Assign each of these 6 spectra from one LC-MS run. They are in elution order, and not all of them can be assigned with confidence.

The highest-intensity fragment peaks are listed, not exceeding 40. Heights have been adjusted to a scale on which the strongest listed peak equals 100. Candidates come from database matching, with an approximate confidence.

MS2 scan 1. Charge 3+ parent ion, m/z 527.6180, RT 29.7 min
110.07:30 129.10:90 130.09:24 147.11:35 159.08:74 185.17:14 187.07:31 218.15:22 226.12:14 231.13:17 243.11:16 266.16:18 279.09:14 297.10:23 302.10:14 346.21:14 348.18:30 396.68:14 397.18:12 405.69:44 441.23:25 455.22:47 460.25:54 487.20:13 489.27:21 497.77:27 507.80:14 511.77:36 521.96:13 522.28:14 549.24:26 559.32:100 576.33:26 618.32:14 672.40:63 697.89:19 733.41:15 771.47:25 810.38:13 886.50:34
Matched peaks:
- 110.07: H immonium
- 129.10: y1-H2O
- 130.09: y1-NH3
- 147.11: y1
- 159.08: a2
- 187.07: b2
- 218.15: y2
- 243.11: int. NQ
- 266.16: int. KH
- 302.10: b3
- 346.21: y3
- 348.18: b6 2+
- 396.68: b7-H2O 2+
- 397.18: b7-NH3 2+
- 405.69: b7 2+
- 455.22: b8 2+
- 460.25: y4
- 489.27: y13 3+
- 507.80: y9 2+
- 511.77: b9 2+
- 549.24: b5-H2O
- 559.32: y5
- 576.33: y10 2+
- 618.32: b11 2+
- 672.40: y6
- 697.89: y12 2+
- 733.41: y13 2+
- 771.47: y7
- 810.38: b7
- 886.50: y8
Top hit: N[+0.9840]ADKHKDVIVNQAK - near certain
PTMs: deamidation on N1
Protein match: Echinoderm microtubule-associated protein-like 4 (Eml4, Q3UMY5)
Residues whose order the peaks leave open: none

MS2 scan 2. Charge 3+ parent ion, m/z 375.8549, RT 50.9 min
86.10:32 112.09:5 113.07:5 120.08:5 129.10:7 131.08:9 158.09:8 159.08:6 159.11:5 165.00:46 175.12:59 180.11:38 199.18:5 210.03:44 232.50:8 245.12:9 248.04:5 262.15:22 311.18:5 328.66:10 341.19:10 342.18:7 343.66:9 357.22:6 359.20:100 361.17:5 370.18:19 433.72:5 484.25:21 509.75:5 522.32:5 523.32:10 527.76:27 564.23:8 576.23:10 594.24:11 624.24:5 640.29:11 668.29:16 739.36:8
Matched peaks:
- 86.10: L/I immonium
- 112.09: R-NH3 immonium
- 131.08: a2
- 158.09: y1-NH3
- 159.08: b2
- 175.12: y1
- 180.11: y3 2+
- 245.12: y2-NH3
- 262.15: y2
- 341.19: y3-H2O
- 342.18: y3-NH3
- 359.20: y3
- 370.18: precursor-NH3 3+
- 433.72: y8 2+
- 484.25: y9 2+
- 527.76: y10 2+
- 640.29: a7
- 668.29: b7
Top hit: ASTLESGVPSR with a sodium ion in place of a proton (+21.982 Da) (unlocalised) - very likely

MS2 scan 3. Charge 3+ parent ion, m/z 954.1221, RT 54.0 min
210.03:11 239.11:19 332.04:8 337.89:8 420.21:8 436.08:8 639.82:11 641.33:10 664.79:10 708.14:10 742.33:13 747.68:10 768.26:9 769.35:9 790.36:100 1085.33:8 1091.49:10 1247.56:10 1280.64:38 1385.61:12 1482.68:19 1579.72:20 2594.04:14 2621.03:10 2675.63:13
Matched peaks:
- 239.11: b2
- 420.21: y4
- 790.36: y15 2+
- 1280.64: b10
- 1385.61: y13
- 1482.68: y14
- 1579.72: y15
Top hit: THKWEQKENVPPGPEAC[+57.0215]SVHQEGSK isolated at M+1 - very likely
PTMs: carbamidomethylation on C17
Protein match: LIM domain and actin-binding protein 1 (Lima1, Q9ERG0)
Residues whose order the peaks leave open: T1-H2, K3-V10, G13-Q21, E22-K25

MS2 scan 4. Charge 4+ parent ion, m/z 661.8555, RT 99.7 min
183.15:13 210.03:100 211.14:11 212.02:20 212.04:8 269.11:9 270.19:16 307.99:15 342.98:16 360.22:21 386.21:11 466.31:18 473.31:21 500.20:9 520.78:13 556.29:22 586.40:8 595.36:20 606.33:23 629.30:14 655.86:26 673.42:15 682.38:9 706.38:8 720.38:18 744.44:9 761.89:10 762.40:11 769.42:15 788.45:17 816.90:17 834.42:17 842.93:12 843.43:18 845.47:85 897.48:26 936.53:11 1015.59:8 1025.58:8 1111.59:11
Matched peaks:
- 183.15: int. LP-CO
- 211.14: int. LP
- 270.19: b2
- 360.22: y3
- 386.21: y7-NH3 2+
- 466.31: b4
- 473.31: y4
- 586.40: y5
- 595.36: b5
- 606.33: b11 2+
- 655.86: b12 2+
- 673.42: y6
- 682.38: b6
- 720.38: b13 2+
- 761.89: b14-H2O 2+
- 762.40: b14-NH3 2+
- 769.42: b7
- 788.45: y7
- 834.42: b16-NH3 2+
- 842.93: b16 2+
- 843.43: b16 2+ 13C
- 845.47: y8
- 897.48: b8
- 1015.59: y10
- 1025.58: b9
Top hit: RLPVESSQKGEVETSGIGDSILNVK isolated at M+2 - near certain
PTMs: none
Protein match: Zinc finger CCCH domain-containing protein 11A (Zc3h11a, Q6NZF1)
Residues whose order the peaks leave open: R1-L2, P3-V4, G10-E11, T14-S15, N23-K25

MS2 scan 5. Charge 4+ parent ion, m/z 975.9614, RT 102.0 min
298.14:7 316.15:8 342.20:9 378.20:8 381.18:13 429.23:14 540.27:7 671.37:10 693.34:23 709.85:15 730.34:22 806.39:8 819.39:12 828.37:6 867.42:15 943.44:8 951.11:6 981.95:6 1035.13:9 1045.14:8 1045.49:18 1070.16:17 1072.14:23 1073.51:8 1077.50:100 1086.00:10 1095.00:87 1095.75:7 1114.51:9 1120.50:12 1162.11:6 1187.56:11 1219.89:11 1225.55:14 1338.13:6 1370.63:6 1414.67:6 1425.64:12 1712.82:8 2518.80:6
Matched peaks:
- 298.14: int. LDS-H2O
- 316.15: int. LDS
- 342.20: b3
- 378.20: y4
- 381.18: int. PPGE
- 429.23: b4
- 693.34: b6
- 709.85: y14 2+
- 730.34: y21 3+
- 819.39: y9
- 867.42: y17 2+
- 943.44: y28 3+
- 981.95: y19 2+
- 1070.16: y32 3+
- 1073.51: b10
- 1086.00: y21-H2O 2+
- 1095.00: y21 2+
- 1120.50: y33 3+
- 1187.56: y12-H2O
- 1225.55: y36 3+
- 1414.67: y28 2+
- 1712.82: b17
Top hit: LLDSLEPPGEPGPSTSIPENDTVDGREEKPAASDSSGK with a sodium ion in place of a proton (+21.982 Da); the site is not settled - toss-up

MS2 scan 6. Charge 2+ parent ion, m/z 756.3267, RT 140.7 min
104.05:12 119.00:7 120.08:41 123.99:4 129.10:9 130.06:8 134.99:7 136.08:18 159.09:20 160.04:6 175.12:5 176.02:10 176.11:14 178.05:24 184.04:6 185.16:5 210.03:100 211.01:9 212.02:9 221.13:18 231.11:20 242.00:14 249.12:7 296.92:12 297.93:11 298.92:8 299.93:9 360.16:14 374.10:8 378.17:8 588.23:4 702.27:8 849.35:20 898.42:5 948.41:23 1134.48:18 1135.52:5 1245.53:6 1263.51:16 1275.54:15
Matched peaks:
- 104.05: M immonium
- 120.08: F immonium
- 159.09: W immonium
- 221.13: a2
- 231.11: b2-H2O
- 249.12: b2
- 360.16: b3-H2O
- 374.10: y3
- 378.17: b3
- 588.23: y5
- 702.27: y6
- 849.35: y7
- 948.41: y8
- 1134.48: y9
- 1245.53: y10-H2O
- 1263.51: y10
Top hit: FTEWVFNTIDMS plus a sodium ion in place of a proton (+21.982 Da), site not determined - very likely
Protein match: Signal-induced proliferation-associated 1-like protein 1 (Sipa1l1, Q8C0T5)

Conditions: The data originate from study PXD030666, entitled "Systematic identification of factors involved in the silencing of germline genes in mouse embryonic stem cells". Sample organism: Mus musculus. Lysis in Tris/NaCl/Triton buffer with sonication; anti-USP7 immunoprecipitation on Protein A/G magnetic beads; SDS elution; trypsin digestion; nanoLC-MS/MS on EASY-nLC 1000 coupled to a Q Exactive Plus. Sample conditions: material: embryonic stem cells; genotype: Usp7 knockout; treatment: anti-USP7 immunoprecipitation; extract: USP7 immunoprecipitate. Digestion of the proteins employed trypsin. MS instrument: Q Exactive Plus.